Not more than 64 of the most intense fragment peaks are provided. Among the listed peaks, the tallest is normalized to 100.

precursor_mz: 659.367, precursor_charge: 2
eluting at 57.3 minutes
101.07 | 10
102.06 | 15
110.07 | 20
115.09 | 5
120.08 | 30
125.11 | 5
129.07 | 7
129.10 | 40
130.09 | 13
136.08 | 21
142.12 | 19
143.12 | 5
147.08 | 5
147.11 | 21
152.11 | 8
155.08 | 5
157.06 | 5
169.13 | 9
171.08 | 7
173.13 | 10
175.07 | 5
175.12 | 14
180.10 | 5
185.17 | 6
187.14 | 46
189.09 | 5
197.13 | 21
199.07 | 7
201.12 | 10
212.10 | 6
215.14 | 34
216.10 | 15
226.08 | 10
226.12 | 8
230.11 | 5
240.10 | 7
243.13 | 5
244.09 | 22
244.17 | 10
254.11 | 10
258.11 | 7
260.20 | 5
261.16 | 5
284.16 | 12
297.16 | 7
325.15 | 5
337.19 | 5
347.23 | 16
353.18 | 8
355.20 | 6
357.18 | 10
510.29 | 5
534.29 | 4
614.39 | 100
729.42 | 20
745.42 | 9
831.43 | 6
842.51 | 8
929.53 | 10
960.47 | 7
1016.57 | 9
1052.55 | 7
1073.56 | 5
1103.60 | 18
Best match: LTSSSIDPGLSIK
Assignment confidence: very strong
Modified residues: none
Molecular formula: C57H100N14O21
Intensity explained: 54%
Taxon: Homo sapiens
Observed mass: 1316.719 Da
Order not fixed by the main ion series: L1-T2, P8-L10
Annotated peaks: 147.11 = y1, 260.20 = y2, 347.23 = y3, 614.39 = y6, 729.42 = y7, 842.51 = y8, 929.53 = y9, 1016.57 = y10, 1103.60 = y11, 215.14 = b2, 129.10 = y1-H2O, 130.09 = y1-NH3, 197.13 = b2-H2O, 284.16 = b3-H2O, 187.14 = a2, 147.08 = internal SS-CO, 155.08 = internal PG, 157.06 = internal SS-H2O, 171.08 = internal TS-H2O, 173.13 = internal SI-CO, 175.07 = internal SS, 189.09 = internal TS, 201.12 = internal SI, 355.20 = internal PGLS

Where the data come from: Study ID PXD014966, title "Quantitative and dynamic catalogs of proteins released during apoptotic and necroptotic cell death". Sample source (organism): Homo sapiens. The sample: time: 1 h; method: label-free. Digested with trypsin. Peptide fragmentation: HCD.